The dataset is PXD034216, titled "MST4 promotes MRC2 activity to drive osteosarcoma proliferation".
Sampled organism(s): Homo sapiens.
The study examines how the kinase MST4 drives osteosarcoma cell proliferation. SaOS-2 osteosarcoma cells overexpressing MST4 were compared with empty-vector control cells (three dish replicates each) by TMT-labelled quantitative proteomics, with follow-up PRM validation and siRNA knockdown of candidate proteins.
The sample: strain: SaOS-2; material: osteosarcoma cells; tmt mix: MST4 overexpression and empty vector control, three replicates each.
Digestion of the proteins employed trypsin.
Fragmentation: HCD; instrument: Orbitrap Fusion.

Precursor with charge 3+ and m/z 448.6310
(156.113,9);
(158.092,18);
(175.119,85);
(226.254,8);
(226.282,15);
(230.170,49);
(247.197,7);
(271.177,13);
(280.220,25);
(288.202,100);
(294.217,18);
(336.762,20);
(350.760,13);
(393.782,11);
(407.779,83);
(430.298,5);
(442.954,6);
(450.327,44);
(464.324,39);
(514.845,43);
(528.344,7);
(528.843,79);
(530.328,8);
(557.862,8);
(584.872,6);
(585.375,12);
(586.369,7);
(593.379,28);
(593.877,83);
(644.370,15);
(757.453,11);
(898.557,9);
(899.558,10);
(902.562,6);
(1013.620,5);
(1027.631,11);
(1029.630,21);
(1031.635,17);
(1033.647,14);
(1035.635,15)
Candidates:
  (tmt)-K(tmt)INLELR, 0.99
Chemical formula: C55[13C]8H112N14[15N]2O15
Error: +0.7 ppm
Intensity explained: 55%
Bonds covered: 6 of 6
Precursor neutral mass: 1342.871 Da
Residues whose order the peaks leave open: none
Annotated peaks: 158.092: y1-NH3; 175.119: y1; 230.170: tag ion; 271.177: y2-NH3; 288.202: y2; 294.217: b1++; 350.760: b2++; 407.779: b3++; 442.954: precursor-NH3+++; 464.324: b4++; 528.843: b5++; 530.328: y4; 644.370: y5; 757.453: y6